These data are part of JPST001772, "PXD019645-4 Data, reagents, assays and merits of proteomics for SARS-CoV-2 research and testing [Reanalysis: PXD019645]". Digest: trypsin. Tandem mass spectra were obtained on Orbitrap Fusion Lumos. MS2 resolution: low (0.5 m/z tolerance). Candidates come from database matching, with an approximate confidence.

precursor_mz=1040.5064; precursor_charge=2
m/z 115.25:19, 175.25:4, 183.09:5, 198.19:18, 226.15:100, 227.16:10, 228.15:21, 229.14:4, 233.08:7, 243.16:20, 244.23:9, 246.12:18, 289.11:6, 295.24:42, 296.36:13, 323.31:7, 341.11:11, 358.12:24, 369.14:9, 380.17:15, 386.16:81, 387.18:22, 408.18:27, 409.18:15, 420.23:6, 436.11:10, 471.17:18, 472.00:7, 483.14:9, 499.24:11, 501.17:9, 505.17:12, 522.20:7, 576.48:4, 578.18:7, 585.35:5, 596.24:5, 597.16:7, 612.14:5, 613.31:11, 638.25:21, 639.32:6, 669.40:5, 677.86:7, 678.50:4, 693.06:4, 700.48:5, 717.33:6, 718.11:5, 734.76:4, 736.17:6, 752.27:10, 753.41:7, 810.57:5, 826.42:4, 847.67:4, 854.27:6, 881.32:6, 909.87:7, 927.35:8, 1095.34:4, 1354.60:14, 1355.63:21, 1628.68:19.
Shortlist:
- LNPQC(+57.02)IPYTLQNHYYR (prob. 90%)
PTMs: carbamidomethylation on C5; Elemental formula: C94H138N26O26S; Precursor mass error: -0.7 ppm; Explained intensity: 17%; Backbone bonds with an ion: 7 of 15; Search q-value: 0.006
Peak assignments:
m/z 115.25:19 "unknown", 175.25:4 "y1", 183.09:5 "unknown", 198.19:18 "unknown", 226.15:100 "unknown", 227.16:10 "unknown", 228.15:21 "b2", 229.14:4 "unknown", 233.08:7 "unknown", 243.16:20 "unknown", 244.23:9 "unknown", 246.12:18 "unknown", 289.11:6 "unknown", 295.24:42 "unknown", 296.36:13 "unknown", 323.31:7 "unknown", 341.11:11 "unknown", 358.12:24 "unknown", 369.14:9 "unknown", 380.17:15 "unknown", 386.16:81 "unknown", 387.18:22 "unknown", 408.18:27 "unknown", 409.18:15 "unknown", 420.23:6 "unknown", 436.11:10 "b4-NH3", 471.17:18 "unknown", 472.00:7 "unknown", 483.14:9 "y3-H2O", 499.24:11 "unknown", 501.17:9 "y3", 505.17:12 "unknown", 522.20:7 "unknown", 576.48:4 "unknown", 578.18:7 "unknown", 585.35:5 "a5", 596.24:5 "b5-NH3", 597.16:7 "unknown", 612.14:5 "unknown", 613.31:11 "b5", 638.25:21 "y4", 639.32:6 "y4 isotope", 669.40:5 "unknown", 677.86:7 "y10 2+", 678.50:4 "unknown", 693.06:4 "unknown", 700.48:5 "unknown", 717.33:6 "unknown", 718.11:5 "unknown", 734.76:4 "unknown", 736.17:6 "unknown", 752.27:10 "y5", 753.41:7 "unknown", 810.57:5 "unknown", 826.42:4 "unknown", 847.67:4 "unknown", 854.27:6 "unknown", 881.32:6 "unknown", 909.87:7 "unknown", 927.35:8 "y14 2+", 1095.34:4 "unknown", 1354.60:14 "y10", 1355.63:21 "unknown", 1628.68:19 "unknown".